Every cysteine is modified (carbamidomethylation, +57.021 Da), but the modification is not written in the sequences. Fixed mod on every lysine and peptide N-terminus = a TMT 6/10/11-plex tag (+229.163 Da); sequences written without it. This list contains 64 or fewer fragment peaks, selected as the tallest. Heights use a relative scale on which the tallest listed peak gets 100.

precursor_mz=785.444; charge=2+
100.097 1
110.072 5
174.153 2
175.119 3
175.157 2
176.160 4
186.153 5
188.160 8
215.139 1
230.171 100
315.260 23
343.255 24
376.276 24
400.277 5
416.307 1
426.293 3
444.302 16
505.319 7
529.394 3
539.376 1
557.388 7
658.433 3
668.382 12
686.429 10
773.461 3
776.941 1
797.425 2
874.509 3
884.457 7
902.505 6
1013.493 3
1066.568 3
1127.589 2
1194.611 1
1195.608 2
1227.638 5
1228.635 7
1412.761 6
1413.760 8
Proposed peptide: ITLESEYEK
P(correct): 99%
Next best: none
PTMs: only the fixed ones
Formula: C65[13C]8H118N12[15N]2O23
Monoisotopic mass: 1568.8703 Da
Intensity explained: 82%
Cleavages seen: 8 of 8
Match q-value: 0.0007
Order not fixed by the main ion series: none
Peak assignments: [(215.139, "int TL"), (230.171, "tag ion"), (315.260, "a1"), (343.255, "b1"), (376.276, "y1"), (416.307, "a2"), (426.293, "b2-H2O"), (444.302, "b2"), (505.319, "y2"), (529.394, "a3"), (539.376, "b3-H2O"), (557.388, "b3"), (658.433, "a4"), (668.382, "y3"), (686.429, "b4"), (773.461, "b5"), (797.425, "y4"), (874.509, "a6"), (884.457, "y5"), (902.505, "b6"), (1013.493, "y6"), (1194.611, "b8"), (1227.638, "y8"), (1228.635, "y8 13C")]

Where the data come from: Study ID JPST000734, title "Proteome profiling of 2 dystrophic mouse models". The sample was prepared from Mus musculus. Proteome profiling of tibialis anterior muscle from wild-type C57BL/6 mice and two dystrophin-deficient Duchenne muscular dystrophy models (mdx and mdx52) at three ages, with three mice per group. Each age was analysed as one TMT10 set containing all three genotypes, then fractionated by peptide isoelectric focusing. Sample conditions: strain: C57BL/6 background; material: tibialis anterior muscle; health: mixed: healthy and Duchenne muscular dystrophy models; time: 80 weeks of age; multiplexed genotypes: wild type, mdx, mdx52 (3 mice each); fraction: IEF fraction 41. The sample was digested using trypsin. The instrument in this experiment was Q Exactive; ions were fragmented by HCD.